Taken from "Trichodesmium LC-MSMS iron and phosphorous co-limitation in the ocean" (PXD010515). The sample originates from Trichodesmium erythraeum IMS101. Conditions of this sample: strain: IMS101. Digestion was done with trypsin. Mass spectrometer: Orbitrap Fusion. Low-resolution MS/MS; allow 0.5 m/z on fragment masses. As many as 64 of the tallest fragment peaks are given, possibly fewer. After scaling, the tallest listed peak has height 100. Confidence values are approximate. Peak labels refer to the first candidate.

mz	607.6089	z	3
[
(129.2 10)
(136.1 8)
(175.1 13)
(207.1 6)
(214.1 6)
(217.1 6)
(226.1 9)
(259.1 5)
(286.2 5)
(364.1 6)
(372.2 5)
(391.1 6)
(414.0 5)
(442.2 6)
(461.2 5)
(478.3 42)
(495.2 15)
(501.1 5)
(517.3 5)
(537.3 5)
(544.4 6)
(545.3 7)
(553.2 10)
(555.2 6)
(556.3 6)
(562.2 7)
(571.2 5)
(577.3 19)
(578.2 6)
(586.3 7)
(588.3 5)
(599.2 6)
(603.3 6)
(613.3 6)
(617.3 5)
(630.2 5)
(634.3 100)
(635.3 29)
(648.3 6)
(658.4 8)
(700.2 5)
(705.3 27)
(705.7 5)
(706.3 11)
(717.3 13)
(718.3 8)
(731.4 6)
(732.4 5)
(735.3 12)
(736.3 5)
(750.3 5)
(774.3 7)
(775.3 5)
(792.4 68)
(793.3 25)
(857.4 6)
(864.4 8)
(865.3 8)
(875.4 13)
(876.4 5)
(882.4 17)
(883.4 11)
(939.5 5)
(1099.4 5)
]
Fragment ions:
- y6, 634.3
- y8, 792.4
- y4, 478.3
- y6 M+1, 635.3
- y7, 705.3
- y8 M+1, 793.3
- y5, 577.3
- b7, 882.4
- y1, 175.1
- b6-18, 717.3
- b6, 735.3
- b7 M+1, 883.4
- b2-17, 226.1
- b7-18, 864.4
- y8-18, 774.3
- y3, 391.1
- b5, 648.3
- b5-18, 630.2
- y9, 939.5
- y2-18, 286.2
- b3, 372.2
- b6 M+1, 736.3
- b9-17, 1099.4
Peptide: NKEEFSFM(+15.99)SAGVSSER
ID confidence: 0.99
Runners-up: none
Modified residues: oxidation on M8
Calculated monoisotopic mass: 1819.8047 Da
Explained intensity: 62%
Bonds covered: 11 of 15
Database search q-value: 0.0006
Protein match: ornithine cyclodeaminase (Tery_4659, Q10VU6)